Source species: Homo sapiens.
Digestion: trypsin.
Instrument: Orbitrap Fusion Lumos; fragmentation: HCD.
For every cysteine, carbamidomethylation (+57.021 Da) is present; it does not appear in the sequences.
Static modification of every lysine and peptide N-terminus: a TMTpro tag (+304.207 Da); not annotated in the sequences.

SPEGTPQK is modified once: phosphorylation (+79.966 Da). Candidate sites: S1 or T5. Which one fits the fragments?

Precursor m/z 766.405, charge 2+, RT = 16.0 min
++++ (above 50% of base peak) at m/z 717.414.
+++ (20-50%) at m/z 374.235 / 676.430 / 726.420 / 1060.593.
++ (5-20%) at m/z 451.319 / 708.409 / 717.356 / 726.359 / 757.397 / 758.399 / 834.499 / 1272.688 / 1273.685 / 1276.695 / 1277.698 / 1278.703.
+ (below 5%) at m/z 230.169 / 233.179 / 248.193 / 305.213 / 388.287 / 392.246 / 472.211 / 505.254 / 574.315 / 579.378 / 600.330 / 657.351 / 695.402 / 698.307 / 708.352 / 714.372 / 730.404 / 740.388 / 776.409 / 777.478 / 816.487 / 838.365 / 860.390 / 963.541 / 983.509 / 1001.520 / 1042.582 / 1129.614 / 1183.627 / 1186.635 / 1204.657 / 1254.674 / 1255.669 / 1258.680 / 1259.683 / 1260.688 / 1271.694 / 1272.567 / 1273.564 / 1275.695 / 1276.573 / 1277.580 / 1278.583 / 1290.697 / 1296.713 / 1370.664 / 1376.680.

Supporting ion data: y4 at 777.478, y5 at 834.499 and y7 at 1060.593. Fit: S1, not T5. It sits on S1: S[Phospho]PEGTPQK.

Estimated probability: 99%
Fragment matches: precursor-H3PO4²⁺ 717.414 | y3 676.430 | y7 1060.593 | b5-H3PO4 758.399 | y5 834.499 | y1 451.319 | precursor-H2O²⁺ 757.397 | intact tag 305.213 | y7-H2O 1042.582 | y4 777.478 | b5-H2O 838.365 | b3-H3PO4 600.330 | b7-H3PO4 983.509 | b3 698.307 | b4-H3PO4 657.351 | y5-H2O 816.487 | y2 579.378 | y6 963.541 | b1 472.211